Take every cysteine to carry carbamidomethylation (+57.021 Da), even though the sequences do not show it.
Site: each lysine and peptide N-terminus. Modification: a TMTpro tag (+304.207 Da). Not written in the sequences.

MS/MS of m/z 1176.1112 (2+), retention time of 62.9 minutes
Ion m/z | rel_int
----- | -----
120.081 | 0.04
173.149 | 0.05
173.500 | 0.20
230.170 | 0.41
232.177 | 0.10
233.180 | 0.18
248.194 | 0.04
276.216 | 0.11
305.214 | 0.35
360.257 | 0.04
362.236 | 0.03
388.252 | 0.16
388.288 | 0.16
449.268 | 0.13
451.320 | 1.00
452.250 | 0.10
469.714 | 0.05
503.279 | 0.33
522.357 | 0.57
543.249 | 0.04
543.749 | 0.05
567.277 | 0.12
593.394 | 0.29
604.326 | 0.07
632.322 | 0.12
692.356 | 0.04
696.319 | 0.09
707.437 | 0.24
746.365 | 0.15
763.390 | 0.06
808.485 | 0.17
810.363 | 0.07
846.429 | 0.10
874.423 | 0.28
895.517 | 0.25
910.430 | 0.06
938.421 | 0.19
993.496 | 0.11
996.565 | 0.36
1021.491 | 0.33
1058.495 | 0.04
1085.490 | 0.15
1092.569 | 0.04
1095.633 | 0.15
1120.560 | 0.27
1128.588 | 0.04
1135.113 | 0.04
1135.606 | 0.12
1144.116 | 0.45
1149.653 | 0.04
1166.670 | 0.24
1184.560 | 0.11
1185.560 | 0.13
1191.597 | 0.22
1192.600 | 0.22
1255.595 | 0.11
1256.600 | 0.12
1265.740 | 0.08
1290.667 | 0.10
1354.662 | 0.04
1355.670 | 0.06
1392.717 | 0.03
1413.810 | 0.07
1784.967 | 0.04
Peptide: not identified
Neutral mass: 2350.208 Da

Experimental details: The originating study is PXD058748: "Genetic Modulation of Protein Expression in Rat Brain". Sample source (organism): Rattus norvegicus. Sample details: material: whole brain. Digestion of the proteins employed trypsin. Fragmentation by HCD; spectra measured on Orbitrap Fusion.